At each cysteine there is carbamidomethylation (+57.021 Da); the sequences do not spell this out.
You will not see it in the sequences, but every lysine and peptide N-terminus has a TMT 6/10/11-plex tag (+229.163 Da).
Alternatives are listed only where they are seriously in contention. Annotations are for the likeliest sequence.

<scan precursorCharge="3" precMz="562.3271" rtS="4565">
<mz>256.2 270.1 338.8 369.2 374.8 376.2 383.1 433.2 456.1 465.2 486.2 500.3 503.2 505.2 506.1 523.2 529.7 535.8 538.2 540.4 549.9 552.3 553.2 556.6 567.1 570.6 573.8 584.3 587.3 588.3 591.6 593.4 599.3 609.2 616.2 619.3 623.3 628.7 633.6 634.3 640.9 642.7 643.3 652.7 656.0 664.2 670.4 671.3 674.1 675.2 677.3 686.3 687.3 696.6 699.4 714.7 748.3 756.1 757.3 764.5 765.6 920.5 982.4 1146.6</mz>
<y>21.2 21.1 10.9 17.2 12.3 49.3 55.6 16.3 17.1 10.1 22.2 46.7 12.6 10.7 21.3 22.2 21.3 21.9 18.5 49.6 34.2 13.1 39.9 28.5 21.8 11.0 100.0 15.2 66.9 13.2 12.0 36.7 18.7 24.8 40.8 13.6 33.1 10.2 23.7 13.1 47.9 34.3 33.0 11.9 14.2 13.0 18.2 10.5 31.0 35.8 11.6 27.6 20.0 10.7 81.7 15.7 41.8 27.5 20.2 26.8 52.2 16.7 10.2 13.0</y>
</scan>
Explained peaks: 500.3 -> y4+; 587.3 -> y5+; 686.3 -> y6+; 757.3 -> y7+; 920.5 -> y8+; 1146.6 -> y10+; 573.8 -> y10++; 765.6 -> b4+; 549.9 -> b7++; 593.4 -> b8++; 642.7 -> b9++; 699.4 -> b10++; 756.1 -> b11++; 619.3 -> b3-NH3+; 584.3 -> b8-H2O++; 270.1 -> b2++ or y2-H2O+; 383.1 -> b4++ or y3-H2O+; 556.6 -> precursor-H2O+++; 588.3 -> y5+ M+1
Putative peptide: RH[+15.9949]PEYAVSVLLR - low, 55% or RHP[+15.9949]EYAVSVLLR - very low, 20%
The doubt is over which residue is modified.
Precursor neutral mass: 1683.959 Da

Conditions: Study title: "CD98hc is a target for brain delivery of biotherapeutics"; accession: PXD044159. The origin of the sample is Homo sapiens. Digestion of the proteins employed trypsin. Fragmentation by CID; spectra measured on Orbitrap Fusion. MS2 resolution: low (0.5 m/z tolerance).